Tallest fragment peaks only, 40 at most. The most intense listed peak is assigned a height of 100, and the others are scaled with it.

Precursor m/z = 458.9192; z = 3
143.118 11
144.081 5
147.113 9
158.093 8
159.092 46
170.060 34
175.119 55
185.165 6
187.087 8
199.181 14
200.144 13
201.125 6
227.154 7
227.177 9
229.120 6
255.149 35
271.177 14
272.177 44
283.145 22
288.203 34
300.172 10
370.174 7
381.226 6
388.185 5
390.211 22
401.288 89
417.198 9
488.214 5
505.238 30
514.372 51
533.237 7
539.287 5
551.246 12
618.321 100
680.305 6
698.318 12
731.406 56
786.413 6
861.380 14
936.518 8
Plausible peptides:
1. FYKGDSYIILR (confidence 99%)
Molecular formula: C66H99N15O17 | Theoretical neutral mass: 1373.7343 Da | Precursor error: +1.0 ppm | Matched intensity: 38% | Cleavages seen: 6 of 10 | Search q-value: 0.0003 | Protein: Gelsolin-like domain-containing protein (A0A8R2HNI6) | Location: 79-89 | Measured neutral mass: 1373.736 Da
Peak annotations: 158.093 (y1-NH3), 175.119 (y1), 271.177 (y2-NH3), 283.145 (a2), 288.203 (y2), 388.185 (internal KGDS), 401.288 (y3), 514.372 (y4), 680.305 (b6-H2O), 698.318 (b6), 861.380 (b7), 936.518 (y8)
Probably co-isolated: WLLDNTR, charge 2, m/z 459.25; its peaks: 300.172 (b2), 390.211 (y3), 505.238 (y4), 618.321 (y5), 731.406 (y6)

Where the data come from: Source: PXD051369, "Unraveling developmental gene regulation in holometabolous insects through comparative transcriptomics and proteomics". This one is from Bombyx mori. Proteins were subjected to digestion with trypsin. The instrument was Orbitrap Exploris 480, and the fragmentation method was HCD.